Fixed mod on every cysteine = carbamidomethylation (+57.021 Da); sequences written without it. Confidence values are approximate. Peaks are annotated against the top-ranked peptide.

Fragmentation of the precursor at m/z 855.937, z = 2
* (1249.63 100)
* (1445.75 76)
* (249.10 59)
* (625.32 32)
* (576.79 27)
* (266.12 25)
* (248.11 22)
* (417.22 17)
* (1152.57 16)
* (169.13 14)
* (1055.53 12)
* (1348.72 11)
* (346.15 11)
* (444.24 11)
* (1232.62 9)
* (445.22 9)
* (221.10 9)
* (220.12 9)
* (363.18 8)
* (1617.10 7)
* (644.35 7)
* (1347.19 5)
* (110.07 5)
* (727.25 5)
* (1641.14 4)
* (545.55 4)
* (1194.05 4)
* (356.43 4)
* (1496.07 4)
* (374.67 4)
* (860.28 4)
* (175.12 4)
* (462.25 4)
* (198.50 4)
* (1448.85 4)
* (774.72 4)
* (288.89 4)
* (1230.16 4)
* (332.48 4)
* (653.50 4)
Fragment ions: 175.12 -> y1 +R, 644.35 -> y5, 1152.57 -> y10, 576.79 -> y10++, 1249.63 -> y11 +P, 625.32 -> y11++, 1445.75 -> y13 +PV, 266.12 -> b2 +QH, 363.18 -> b3 +P, 462.25 -> b4 +V, 248.11 -> b2-H2O, 249.10 -> b2-NH3, 346.15 -> b3-NH3, 444.24 -> b4-H2O, 445.22 -> b4-NH3, 110.07 -> imm. H
Proposed sequence: QHPVPPPAQN[Deamidated]QNQVR 0.65 / QHPVPPPAQ[Deamidated]NQNQVR 0.25
Source protein: Zyxin (ZYX, Q15942)
Location: 329-343

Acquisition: The material is from Homo sapiens. Sample conditions: clinical group: histologically normal; time: adult; material: CD8+ T cells; extract: SDS-PAGE gel protein fractionation; method: gel fractionation, LTQ Orbitrap Elite; fraction: 11. The peptides result from digestion with trypsin. The spectra were recorded with HCD fragmentation.